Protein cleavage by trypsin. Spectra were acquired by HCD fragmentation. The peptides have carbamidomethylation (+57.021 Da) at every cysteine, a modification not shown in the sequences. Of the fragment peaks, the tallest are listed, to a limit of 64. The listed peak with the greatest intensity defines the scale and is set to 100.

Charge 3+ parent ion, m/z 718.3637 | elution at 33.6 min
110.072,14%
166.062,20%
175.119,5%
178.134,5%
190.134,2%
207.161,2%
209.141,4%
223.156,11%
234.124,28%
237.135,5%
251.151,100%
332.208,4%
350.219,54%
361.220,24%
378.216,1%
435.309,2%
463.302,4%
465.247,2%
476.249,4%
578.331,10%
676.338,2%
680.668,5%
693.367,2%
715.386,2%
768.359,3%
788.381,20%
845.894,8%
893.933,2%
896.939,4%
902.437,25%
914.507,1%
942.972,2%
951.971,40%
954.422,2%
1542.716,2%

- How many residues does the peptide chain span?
  The peptide is 19 residues long.

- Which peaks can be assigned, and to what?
  175.119 -> y1 +R, 361.220 -> y3 +VS, 476.249 -> y4 +D, 768.359 -> y6 +YE, 954.422 -> y8 +GE, 676.338 -> y12 2+, 788.381 -> y14 2+ +HS, 845.894 -> y15 2+ +D, 902.437 -> y16 2+ +I, 951.971 -> y17 2+ +V, 680.668 -> y18 3+ +H, 251.151 -> b2 +IH, 350.219 -> b3 +V, 463.302 -> b4 +I, 578.331 -> b5 +D, 715.386 -> b6 +H, 693.367 -> b13 2+, 896.939 -> b16 2+ +YED, 942.972 -> y17-H2O 2+, 332.208 -> b3-H2O, 223.156 -> a2, 435.309 -> a4, 209.141 -> internal-HV-CO, 237.135 -> internal-HV, 465.247 -> internal-HVID, 110.072 -> imm H

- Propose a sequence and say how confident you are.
  1) IHVIDHSGARLGEYEDVSR (confidence 99%)